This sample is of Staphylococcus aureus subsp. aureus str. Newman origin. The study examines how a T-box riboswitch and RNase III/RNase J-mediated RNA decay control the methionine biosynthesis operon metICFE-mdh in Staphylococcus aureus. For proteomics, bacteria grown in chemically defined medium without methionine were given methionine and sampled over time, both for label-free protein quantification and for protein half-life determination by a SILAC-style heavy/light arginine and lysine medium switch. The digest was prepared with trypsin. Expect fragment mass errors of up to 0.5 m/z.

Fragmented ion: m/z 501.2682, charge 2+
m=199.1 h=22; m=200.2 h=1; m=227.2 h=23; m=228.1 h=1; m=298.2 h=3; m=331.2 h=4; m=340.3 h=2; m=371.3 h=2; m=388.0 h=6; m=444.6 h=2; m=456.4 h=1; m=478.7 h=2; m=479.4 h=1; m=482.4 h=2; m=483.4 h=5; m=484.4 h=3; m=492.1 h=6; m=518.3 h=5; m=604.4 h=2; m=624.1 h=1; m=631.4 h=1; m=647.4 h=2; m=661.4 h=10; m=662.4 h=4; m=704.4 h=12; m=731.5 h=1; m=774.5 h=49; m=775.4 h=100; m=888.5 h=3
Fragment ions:
y3 +GER(+10.01): 371.3
y4 +F: 518.3
y5 +E: 647.4
y6 +G: 704.4
y7 +A: 775.4
y8 +I: 888.5
b2 +II: 227.2
b3 +A: 298.2
b5 +GE: 484.4
b6 +F: 631.4
a2: 199.1
Assignment: IIAGEFGER(+10.01)
Probability correct: 0.99
Precursor error: +0.1 ppm
Share of listed intensity explained: 64%
Bonds covered: 6 of 8
Source protein: Hydrolase (NWMN_0584, A0A0H3K7C3)
Location: 205-213
Organism: Staphylococcus aureus
Neutral mass: 1000.522 Da
Residues the ladder does not order: G7-R9